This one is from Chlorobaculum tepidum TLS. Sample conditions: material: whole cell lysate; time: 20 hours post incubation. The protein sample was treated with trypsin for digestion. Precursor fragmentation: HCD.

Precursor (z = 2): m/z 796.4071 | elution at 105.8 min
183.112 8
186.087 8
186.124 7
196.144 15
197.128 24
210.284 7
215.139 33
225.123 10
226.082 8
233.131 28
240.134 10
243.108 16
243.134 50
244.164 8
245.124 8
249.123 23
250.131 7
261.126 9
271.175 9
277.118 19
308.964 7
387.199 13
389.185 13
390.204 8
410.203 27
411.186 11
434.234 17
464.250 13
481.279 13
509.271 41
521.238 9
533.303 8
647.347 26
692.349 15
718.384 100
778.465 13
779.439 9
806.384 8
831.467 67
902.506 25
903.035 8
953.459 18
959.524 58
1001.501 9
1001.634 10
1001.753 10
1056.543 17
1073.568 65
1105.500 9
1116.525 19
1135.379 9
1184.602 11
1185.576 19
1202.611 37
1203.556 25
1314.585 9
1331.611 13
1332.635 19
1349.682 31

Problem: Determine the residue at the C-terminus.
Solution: R (arginine).

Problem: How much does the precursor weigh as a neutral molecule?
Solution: The calculation (m/z − 1.00728) × 2 returns 1590.800 Da.

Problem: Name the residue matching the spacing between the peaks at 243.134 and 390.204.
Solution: The observed gap, 147.070, agrees with the residue mass of phenylalanine (F), 147.068.

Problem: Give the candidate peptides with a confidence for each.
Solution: IEFENGAIANVTASR (0.99)

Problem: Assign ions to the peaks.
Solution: 434.234 [y4], 533.303 [y5], 647.347 [y6], 718.384 [y7], 831.467 [y8], 902.506 [y9], 959.524 [y10], 1073.568 [y11], 1202.611 [y12], 1349.682 [y13], 243.134 [b2], 390.204 [b3], 245.124 [y2-NH3], 1056.543 [y11-NH3], 1184.602 [y12-H2O], 1185.576 [y12-NH3], 225.123 [b2-H2O], 215.139 [a2], 186.087 [internal AN], 243.108 [internal NGA], 249.123 [internal EF-CO], 277.118 [internal EF]

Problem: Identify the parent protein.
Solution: Oxidoreductase, Gfo/Idh/MocA family (CT0991, Q8KDQ4), residues 201 to 215.

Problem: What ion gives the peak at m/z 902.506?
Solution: Assignment for m/z 902.506: y9, i.e. the last 9 residues (AIANVTASR), charge 1+.

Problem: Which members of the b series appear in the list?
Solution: b2 and b3.